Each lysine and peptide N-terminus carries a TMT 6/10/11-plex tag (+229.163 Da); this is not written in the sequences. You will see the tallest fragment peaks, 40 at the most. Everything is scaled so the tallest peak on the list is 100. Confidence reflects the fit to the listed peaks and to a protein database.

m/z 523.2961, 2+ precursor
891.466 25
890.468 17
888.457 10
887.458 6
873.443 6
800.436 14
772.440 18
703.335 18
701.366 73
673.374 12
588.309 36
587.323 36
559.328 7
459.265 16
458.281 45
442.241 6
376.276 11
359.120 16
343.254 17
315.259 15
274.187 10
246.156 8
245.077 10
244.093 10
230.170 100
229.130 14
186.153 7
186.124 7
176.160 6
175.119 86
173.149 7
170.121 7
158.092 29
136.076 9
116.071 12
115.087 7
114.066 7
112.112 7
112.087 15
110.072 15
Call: IDENVAR (confidence 0.99)
Modifications: only the fixed ones | Calculated monoisotopic mass: 1044.5767 Da | Matched intensity: 78% | Precursor neutral mass: 1044.578 Da
Marked peaks:
112.087 Imm-R-NH3
158.092 y1-NH3
175.119 y1
229.130 y2-NH3
230.170 intact tag
244.093 int(EN)
245.077 int(DE)
246.156 y2
315.259 a1
343.254 b1
359.120 int(DEN)
442.241 y4-NH3
458.281 b2
459.265 y4
559.328 a3
587.323 b3
588.309 y5
673.374 a4
701.366 b4
703.335 y6
772.440 a5
800.436 b5

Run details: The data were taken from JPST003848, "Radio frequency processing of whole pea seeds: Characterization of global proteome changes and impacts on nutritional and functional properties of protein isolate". Origin (species): Lathyrus oleraceus subsp. oleraceus. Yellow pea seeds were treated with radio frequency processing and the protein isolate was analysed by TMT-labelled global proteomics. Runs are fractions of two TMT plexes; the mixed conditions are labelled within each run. Sample conditions: material: seed protein isolate. Enzymatic digestion was performed using trypsin. Instrument and fragmentation method: Q Exactive, HCD.